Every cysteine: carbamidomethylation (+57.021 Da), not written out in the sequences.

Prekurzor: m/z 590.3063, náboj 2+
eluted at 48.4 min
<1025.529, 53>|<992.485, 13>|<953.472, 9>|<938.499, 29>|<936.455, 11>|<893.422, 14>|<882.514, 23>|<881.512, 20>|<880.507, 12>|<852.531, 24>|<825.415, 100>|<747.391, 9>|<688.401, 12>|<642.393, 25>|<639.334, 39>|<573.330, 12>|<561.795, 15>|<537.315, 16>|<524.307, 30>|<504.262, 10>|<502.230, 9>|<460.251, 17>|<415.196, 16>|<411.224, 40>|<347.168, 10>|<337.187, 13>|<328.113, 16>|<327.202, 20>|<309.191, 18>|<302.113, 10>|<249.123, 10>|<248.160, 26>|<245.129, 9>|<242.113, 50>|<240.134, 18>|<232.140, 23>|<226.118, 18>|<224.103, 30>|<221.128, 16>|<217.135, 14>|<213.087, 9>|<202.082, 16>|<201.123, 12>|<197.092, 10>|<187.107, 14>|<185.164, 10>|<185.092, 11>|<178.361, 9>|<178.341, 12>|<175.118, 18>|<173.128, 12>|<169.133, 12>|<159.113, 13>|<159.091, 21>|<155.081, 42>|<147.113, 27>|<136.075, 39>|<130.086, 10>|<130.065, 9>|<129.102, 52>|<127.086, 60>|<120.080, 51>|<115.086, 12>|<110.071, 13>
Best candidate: GPSLWDIYTK
How sure: 99%
Other candidates: none
PTMs: none
Elemental formula: C56H82N12O16
Calculated mass: 1178.5972 Da
Explained intensity: 56%
Neutral mass: 1178.598 Da
Order not shown by the fragments: none
Fragment annotation: y1 (147.113); y2 (248.160); y3 (411.224); y4 (524.307); y5 (639.334); y6 (825.415); y7 (938.499); y8 (1025.529); y9++ (561.795); b2 (155.081); b3 (242.113); y1-H2O (129.102); y1-NH3 (130.086); y8-H2O++ (504.262); b3-H2O (224.103); b4-H2O (337.187); a2 (127.086); int SL-CO (173.128); int PS (185.092); int SL (201.123); int WD (302.113); int LWD (415.196); int SLWD (502.230); Imm-Y (136.075); Imm-W (159.091)

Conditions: Species of origin: Arabidopsis thaliana. Label-free proteomics of Arabidopsis seedlings overexpressing AtYchF1 or AtRPS7 in their respective knockdown mutant backgrounds. Lines expressing interaction-deficient mutant forms are included to assess the functional significance of the YchF1–RPS7 interaction, with Columbia wild type as a control. Experimental condition: material: whole seedlings; time: 11 days old. Protease: trypsin. Acquisition details: instrument Orbitrap Fusion Lumos, fragmentation HCD.